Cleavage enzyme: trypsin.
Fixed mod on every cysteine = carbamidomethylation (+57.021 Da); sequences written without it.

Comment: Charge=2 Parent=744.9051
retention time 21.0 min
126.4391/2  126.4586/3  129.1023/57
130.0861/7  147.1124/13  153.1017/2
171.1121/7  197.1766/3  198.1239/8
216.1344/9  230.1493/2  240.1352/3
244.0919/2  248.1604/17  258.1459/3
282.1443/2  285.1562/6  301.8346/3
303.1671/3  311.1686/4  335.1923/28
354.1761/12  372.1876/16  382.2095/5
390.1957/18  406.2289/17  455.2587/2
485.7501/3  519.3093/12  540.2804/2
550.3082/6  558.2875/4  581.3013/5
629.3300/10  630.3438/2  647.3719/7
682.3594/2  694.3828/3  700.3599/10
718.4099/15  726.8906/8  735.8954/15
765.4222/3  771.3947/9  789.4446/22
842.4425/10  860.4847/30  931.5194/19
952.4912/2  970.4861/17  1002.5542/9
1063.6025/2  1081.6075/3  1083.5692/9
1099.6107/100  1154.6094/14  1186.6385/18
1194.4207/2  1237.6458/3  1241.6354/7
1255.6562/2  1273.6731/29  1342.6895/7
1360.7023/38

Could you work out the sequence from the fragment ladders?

Neutral precursor mass: 1487.796 Da, from m/z 744.9051 at charge 2+.

y series, C-terminal residue first, counted from water plus a proton (19.018):
y1 147.1124: +128.0946 = K
y2 248.1604: +101.0480 = T
y3 335.1923: +87.0319 = S
y4 406.2289: +71.0366 = A
y5 519.3093: +113.0804 = L/I
y6 647.3719: +128.0626 = Q
y7 718.4099: +71.0380 = A
y8 789.4446: +71.0347 = A
y9 860.4847: +71.0401 = A
y10 931.5194: +71.0347 = A
y11 1002.5542: +71.0348 = A
y12 1099.6107: +97.0565 = P
y13 1186.6385: +87.0278 = S
y14 1273.6731: +87.0346 = S
y15 1360.7023: +87.0292 = S
MH+ minus the last y ion: 128.10 = K

The b-ion series, read from the N-terminus, with a start of 1.007 (one proton):
b2 216.1344: +215.1271 = possibly K + S (order not shown)
b3 303.1671: +87.0327 = S
b4 390.1957: +87.0286 = S
b6 558.2875: +168.0918 = possibly A + P (order not shown)
b7 629.3300: +71.0425 = A
b8 700.3599: +71.0299 = A
b9 771.3947: +71.0348 = A
b10 842.4425: +71.0478 = A
b11 970.4861: +128.0436 = Q
b12 1083.5692: +113.0831 = L/I
b13 1154.6094: +71.0402 = A
b14 1241.6354: +87.0260 = S
b15 1342.6895: +101.0541 = T
MH+ less water exceeds the last b ion by 128.10, corresponding to K

Result: KSSSPAAAAAQLASTK, 1487.794 Da (calculated). The masses do not tell L from I, so that choice is not read from the ladders.

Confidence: 99%
Peaks accounted for: 129.1023: y1-H2O+; 130.0861: y1-NH3+; 147.1124: y1+; 198.1239: b2-H2O+; 216.1344: b2+; 230.1493: y2-H2O+; 240.1352: internal PAA; 248.1604: y2+; 285.1562: b3-H2O+; 303.1671: b3+; 311.1686: internal PAAA; 335.1923: y3+; 372.1876: b4-H2O+; 382.2095: internal PAAAA; 390.1957: b4+; 406.2289: y4+; 485.7501: b11++; 519.3093: y5+; 540.2804: b6-H2O+; 550.3082: y12++; 558.2875: b6+; 629.3300: b7+; 630.3438: y6-NH3+; 647.3719: y6+; 682.3594: b8-H2O+; 700.3599: b8+; 718.4099: y7+; 735.8954: p-H2O++; 771.3947: b9+; 789.4446: y8+; 842.4425: b10+; 860.4847: y9+; 931.5194: y10+; 952.4912: b11-H2O+; 970.4861: b11+; 1002.5542: y11+; 1081.6075: y12-H2O+; 1083.5692: b12+; 1099.6107: y12+; 1154.6094: b13+; 1186.6385: y13+; 1241.6354: b14+; 1255.6562: y14-H2O+; 1273.6731: y14+; 1342.6895: b15+; 1360.7023: y15+